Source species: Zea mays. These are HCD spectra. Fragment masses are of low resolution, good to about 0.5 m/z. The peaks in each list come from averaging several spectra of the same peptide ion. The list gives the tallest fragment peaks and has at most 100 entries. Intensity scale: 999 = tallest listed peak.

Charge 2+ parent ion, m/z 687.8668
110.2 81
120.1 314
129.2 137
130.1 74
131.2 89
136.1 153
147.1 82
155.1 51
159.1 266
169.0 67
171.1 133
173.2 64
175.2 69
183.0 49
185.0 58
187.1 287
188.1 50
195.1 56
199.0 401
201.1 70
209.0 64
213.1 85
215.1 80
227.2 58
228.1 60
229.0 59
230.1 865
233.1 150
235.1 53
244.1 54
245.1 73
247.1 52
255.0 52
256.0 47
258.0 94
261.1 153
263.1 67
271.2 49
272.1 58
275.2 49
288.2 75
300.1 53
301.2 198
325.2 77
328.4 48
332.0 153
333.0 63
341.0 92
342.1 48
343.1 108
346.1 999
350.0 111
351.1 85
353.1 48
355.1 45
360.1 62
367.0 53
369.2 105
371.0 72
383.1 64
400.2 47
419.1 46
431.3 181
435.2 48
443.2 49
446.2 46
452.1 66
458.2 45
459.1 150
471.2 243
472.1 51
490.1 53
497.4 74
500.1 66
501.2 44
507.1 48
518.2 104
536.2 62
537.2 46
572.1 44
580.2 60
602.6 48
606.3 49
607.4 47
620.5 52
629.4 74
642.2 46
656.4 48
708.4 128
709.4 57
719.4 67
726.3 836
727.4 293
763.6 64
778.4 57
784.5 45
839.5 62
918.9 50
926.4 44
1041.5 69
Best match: SVFDSIPGTPVQK
Conf.: 99%
Modifications: none
Calculated monoisotopic mass: 1373.7191 Da
Order taken from the database: S1-V2, G8-T9, P10-V11
Marked peaks:
y1 +K 147.1
y2 +Q 275.2
y4 +PV 471.2
y6 +GT 629.4
y7 +P 726.3
y8 +I 839.5
y9 +S 926.4
y10 +D 1041.5
b2 +SV 187.1
b5 +FDS 536.2
y2-17 258.0
y7-18 708.4
b2-18 169.0
b4-18 431.3
b5-18 518.2
a2 159.1
imm(F) 120.1
y4 M+1 472.1
y7 M+1 727.4